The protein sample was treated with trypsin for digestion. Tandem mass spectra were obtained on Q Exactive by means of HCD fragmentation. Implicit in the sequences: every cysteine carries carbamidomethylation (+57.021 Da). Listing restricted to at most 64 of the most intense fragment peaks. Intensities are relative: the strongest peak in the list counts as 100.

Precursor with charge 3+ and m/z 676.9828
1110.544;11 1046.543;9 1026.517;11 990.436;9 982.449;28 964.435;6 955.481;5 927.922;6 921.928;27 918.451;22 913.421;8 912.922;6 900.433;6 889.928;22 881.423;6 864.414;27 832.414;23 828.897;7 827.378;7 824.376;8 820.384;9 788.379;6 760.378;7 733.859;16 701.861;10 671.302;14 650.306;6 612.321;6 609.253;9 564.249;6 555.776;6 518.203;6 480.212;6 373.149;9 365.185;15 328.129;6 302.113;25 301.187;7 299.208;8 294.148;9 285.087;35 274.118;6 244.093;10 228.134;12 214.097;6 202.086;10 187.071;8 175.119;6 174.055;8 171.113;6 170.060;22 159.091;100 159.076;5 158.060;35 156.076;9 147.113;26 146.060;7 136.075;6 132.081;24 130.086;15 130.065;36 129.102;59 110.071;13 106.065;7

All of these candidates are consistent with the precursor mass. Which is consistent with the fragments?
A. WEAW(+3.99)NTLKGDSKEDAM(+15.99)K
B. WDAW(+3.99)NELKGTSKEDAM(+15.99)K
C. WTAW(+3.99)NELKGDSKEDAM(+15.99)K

Pick B, WDAW(+3.99)NELKGTSKEDAM(+15.99)K. Counting the matched b and y ions gives 7 for A, 16 for B and 7 for C.

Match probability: 0.90
Fragment annotation: 129.102 is y1-H2O; 130.086 is y1-NH3; 147.113 is y1; 159.076 is int(GT); 159.091 is W immonium; 187.071 is int(DA); 244.093 is int(NE); 274.118 is a2; 294.148 is y2; 299.208 is int(LKG); 301.187 is y3-CH4SO; 302.113 is b2; 365.185 is y3; 373.149 is b3; 480.212 is y4; 555.776 is y10++; 609.253 is y5; 612.321 is y11++; 671.302 is precursor-NH3+++; 701.861 is y13-CH4SO++; 733.859 is y13++; 760.378 is y7-CH4SO; 820.384 is y14-NH3++; 824.376 is y7; 828.897 is y14++; 832.414 is y15-CH4SO++; 864.414 is y15++; 889.928 is y16-CH4SO++; 912.922 is y16-H2O++; 913.421 is y16-NH3++; 918.451 is y9-CH4SO; 921.928 is y16++; 964.435 is y9-H2O; 982.449 is y9; 1046.543 is y10-CH4SO; 1110.544 is y10